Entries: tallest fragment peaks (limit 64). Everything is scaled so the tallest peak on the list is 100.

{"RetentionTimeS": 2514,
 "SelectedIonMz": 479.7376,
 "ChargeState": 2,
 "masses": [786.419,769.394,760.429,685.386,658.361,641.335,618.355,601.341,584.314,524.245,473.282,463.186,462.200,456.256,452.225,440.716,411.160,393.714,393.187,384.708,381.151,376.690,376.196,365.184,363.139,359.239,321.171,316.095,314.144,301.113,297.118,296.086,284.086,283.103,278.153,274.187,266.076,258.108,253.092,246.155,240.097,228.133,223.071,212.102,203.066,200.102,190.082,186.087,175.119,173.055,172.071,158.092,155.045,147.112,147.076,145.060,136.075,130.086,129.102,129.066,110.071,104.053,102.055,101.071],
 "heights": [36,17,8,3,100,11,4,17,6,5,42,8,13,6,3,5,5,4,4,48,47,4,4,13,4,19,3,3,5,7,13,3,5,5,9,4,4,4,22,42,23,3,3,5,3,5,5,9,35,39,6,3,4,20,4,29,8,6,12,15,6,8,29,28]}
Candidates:
#1 [Carbamyl]-EQGQNLAR, confident
Calculated monoisotopic mass: 957.4628 Da
Precursor error: -2.3 ppm
Bonds covered: 7 of 7
Residues whose order the peaks leave open: none
Fragment matches: y1 at 175.119; y2 at 246.155; y3 at 359.239; y4 at 473.282; y5 at 601.341; y6 at 658.361; y7 at 786.419; y7(2+) at 393.714; b1 at 173.055; b2 at 301.113; y1-NH3 at 158.092; y4-NH3 at 456.256; y5-NH3 at 584.314; y6-NH3 at 641.335; y6-NH3(2+) at 321.171; y7-NH3 at 769.394; b2-H2O at 283.103; b2-NH3 at 284.086; a1 at 145.060; internal QG at 186.087; internal NL at 228.133; internal QGQ at 314.144; imm(Q) at 101.071; imm(E) at 102.055

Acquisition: The biological material was derived from Homo sapiens. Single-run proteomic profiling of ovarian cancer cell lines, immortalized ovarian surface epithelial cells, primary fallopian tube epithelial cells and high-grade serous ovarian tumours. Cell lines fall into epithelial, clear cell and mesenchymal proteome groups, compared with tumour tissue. Conditions of this sample: material: cell line; strain: 59M. Digestion was done with trypsin. The fragments were produced by HCD.